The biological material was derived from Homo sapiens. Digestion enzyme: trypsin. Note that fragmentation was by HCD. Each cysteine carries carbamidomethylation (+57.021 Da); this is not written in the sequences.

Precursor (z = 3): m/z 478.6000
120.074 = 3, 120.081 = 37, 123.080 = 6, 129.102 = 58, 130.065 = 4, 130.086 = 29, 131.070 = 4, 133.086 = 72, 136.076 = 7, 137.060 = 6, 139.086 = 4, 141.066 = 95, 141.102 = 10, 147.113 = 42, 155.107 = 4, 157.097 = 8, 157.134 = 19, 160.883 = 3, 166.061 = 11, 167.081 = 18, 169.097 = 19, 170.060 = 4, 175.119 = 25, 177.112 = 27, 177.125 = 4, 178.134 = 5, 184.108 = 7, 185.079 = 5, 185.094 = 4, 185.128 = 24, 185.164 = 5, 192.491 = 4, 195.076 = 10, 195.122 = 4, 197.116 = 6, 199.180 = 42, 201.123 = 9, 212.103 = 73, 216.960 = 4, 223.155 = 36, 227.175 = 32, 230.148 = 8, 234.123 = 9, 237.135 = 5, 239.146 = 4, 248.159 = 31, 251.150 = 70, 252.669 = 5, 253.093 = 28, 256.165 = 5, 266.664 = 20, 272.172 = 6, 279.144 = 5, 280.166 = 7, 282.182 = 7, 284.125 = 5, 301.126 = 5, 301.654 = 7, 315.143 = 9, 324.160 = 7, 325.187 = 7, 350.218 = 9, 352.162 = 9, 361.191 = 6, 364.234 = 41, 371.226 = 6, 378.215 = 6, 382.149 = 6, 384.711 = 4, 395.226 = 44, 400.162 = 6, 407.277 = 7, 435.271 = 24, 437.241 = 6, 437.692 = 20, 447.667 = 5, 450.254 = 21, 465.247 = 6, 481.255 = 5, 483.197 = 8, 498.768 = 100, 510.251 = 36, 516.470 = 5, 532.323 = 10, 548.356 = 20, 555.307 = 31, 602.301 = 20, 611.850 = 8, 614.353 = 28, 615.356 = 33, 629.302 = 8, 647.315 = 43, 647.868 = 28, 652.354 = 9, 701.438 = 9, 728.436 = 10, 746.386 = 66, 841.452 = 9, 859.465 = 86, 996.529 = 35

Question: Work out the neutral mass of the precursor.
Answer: The expression (m/z − 1.00728) × 3 evaluates to 1432.778 Da.

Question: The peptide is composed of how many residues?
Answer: 12 residues.

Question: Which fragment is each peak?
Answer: 147.113 y1 | 248.159 y2 | 395.226 y3 | 510.251 y4 | 647.315 y5 | 324.160 y5^2+ | 746.386 y6 | 859.465 y7 | 996.529 y8 | 498.768 y8^2+ | 555.307 y9^2+ | 611.850 y10^2+ | 141.066 b1 | 212.103 b2 | 325.187 b3 | 129.102 y1-H2O | 130.086 y1-NH3 | 230.148 y2-H2O | 629.302 y5-H2O | 841.452 y7-H2O | 184.108 a2 | 157.134 internal AL-CO | 185.128 internal AL | 199.180 internal LL-CO | 223.155 internal LH-CO | 227.175 internal LL | 237.135 internal VH | 251.150 internal LH | 253.093 internal HD | 350.218 internal HLV | 352.162 internal VHD | 364.234 internal LLH | 400.162 internal HDF | 435.271 internal ALLH | 465.247 internal LVHD | 120.081 F immonium

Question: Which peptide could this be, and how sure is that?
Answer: (+43.01)-PALLHLVHDFTK
Confidence in the match: confident
Other possibilities: none

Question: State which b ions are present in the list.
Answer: b1, b2 and b3.

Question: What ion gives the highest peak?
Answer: What appears at m/z 498.768 is y8^2+, namely the last 8 residues (HLVHDFTK), charge 2+.

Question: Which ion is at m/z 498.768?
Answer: m/z 498.768 = y8^2+; the last 8 residues (HLVHDFTK), charge 2+.

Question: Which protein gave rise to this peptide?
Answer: Solute carrier family 12 member 2 (SLC12A2, P55011), residues 802 to 813.